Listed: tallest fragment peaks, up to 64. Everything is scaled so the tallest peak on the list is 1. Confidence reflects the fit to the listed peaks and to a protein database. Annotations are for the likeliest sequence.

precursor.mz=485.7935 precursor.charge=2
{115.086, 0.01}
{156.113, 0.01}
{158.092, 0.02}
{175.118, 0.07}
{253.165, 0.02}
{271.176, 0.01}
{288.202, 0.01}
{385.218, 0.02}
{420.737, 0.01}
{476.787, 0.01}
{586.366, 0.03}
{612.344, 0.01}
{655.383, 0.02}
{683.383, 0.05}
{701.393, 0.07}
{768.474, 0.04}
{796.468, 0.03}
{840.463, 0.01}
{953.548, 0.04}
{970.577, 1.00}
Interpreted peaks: 175.12 = y1+ +R, 288.20 = y2+ +L, 586.37 = y5+ +VQA, 701.39 = y6+ +D, 385.22 = b3+ +LRD, 612.34 = b5+ +VQ, 683.38 = b6+ +A, 796.47 = b7+ +L, 158.09 = y1-NH3+, 271.18 = y2-NH3+, 840.46 = y7-NH3+, 420.74 = y7-NH3++, 253.17 = b2-NH3+, 655.38 = a6+, 768.47 = a7+, 476.79 = precursor-H2O++, 970.58 = precursor+
Candidate peptides:
- LRDVQALR - 98%
Theoretical neutral mass: 969.5720 Da
Error: +0.5 ppm
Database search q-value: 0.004
Residues the ladder does not order: L1-R2, V4-Q5

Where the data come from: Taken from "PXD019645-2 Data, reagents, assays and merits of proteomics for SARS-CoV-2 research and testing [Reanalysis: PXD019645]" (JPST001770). The digest was prepared with trypsin. Data were collected on Orbitrap Fusion Lumos.